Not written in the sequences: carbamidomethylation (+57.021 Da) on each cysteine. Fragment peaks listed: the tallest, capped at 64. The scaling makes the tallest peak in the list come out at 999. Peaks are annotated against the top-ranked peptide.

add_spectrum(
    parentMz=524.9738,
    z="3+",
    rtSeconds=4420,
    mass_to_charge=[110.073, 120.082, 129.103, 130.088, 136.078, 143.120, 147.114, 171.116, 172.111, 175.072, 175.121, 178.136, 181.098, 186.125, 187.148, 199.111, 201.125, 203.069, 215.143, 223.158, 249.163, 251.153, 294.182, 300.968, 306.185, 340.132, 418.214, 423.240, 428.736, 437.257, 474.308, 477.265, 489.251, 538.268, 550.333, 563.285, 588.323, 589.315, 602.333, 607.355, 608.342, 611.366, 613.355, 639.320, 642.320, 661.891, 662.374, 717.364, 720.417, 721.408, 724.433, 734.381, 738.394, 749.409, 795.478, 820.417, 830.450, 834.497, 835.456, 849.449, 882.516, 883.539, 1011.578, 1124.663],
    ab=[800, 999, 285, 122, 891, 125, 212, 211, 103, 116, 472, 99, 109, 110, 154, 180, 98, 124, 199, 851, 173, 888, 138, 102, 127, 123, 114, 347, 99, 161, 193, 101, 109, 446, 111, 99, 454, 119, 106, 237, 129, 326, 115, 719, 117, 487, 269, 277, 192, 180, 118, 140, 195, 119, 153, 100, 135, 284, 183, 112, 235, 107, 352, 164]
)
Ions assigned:
110.073  immonium H
175.121  y1+
223.158  a2+
251.153  b2+
306.185  y5++
437.257  int. IHSV
474.308  y4+
611.366  y5+
613.355  y11++
661.891  y12++
724.433  y6+
795.478  y7+
849.449  b8+
882.516  y8+
1011.578  y9+
1124.663  y10+
Ranking:
  HLPTIESAIHSVLR | firm
Calculated mass: 1571.8784 Da
Error: +13.5 ppm
Taxon: Homo sapiens
Peptide ends: one end was not made by the enzyme
Order not shown by the fragments: H1-L2, S11-L13

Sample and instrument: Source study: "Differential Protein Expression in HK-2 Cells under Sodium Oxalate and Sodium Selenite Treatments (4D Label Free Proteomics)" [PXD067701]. Derived from Homo sapiens. Urea lysis, FASP trypsin digestion; nanoLC (EASY nLC 1200, 30 cm C18, 150 min gradient) on Q Exactive HF-X, data-dependent acquisition, HCD top 60. Experimental condition: strain: HK-2; material: cells; treatment: sodium oxalate. The proteins were cleaved with trypsin. Fragment ions were generated by HCD.